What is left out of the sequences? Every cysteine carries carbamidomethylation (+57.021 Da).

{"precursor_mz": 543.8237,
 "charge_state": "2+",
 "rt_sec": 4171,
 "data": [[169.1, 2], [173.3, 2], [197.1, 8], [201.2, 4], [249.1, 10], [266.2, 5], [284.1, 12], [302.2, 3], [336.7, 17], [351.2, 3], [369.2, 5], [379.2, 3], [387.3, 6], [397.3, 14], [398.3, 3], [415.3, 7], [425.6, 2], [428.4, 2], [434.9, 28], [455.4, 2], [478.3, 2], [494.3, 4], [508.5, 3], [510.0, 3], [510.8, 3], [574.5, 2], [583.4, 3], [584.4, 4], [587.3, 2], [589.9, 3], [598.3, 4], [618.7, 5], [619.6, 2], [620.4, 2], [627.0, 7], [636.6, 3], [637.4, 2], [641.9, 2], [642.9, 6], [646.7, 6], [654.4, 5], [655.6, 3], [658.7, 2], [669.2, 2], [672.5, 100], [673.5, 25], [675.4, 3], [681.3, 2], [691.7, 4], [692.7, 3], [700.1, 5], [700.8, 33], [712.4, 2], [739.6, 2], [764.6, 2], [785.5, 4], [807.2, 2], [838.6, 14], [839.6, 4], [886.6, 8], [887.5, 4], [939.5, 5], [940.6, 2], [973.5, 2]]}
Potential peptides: {"ISTIPKVVTE": "secure"}
Molecular formula: C49H87N11O16; Monoisotopic mass: 1085.6332 Da; Precursor mass error: -0.3 ppm; Intensity explained: 63%; Bonds covered: 6 of 9; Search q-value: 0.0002
Identified fragments:
249.1,y2
672.5,y6
336.7,y6^2
785.5,y7
886.6,y8
973.5,y9
201.2,b2
302.2,b3
415.3,b4
838.6,b8
939.5,b9
654.4,y6-H2O
434.9,y8-H2O^2
284.1,b3-H2O
397.3,b4-H2O
494.3,b5-H2O
387.3,a4
673.5,y6 M+1
839.6,b8 M+1
887.5,y8 M+1
940.6,b9 M+1

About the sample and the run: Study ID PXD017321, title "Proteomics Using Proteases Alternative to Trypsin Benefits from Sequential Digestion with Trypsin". Taxon: Schizosaccharomyces pombe OY26. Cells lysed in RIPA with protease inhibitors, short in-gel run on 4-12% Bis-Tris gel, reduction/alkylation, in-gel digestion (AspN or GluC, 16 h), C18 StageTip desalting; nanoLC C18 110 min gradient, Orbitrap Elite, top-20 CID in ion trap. Conditions of this sample: strain: oy26; material: whole cell lysate; extract: in-gel digest with GluC. Digestion of the proteins employed Glu-C. The spectra come from LTQ Orbitrap Elite, and fragmentation was by CID. Low-resolution MS/MS; allow 0.5 m/z on fragment masses.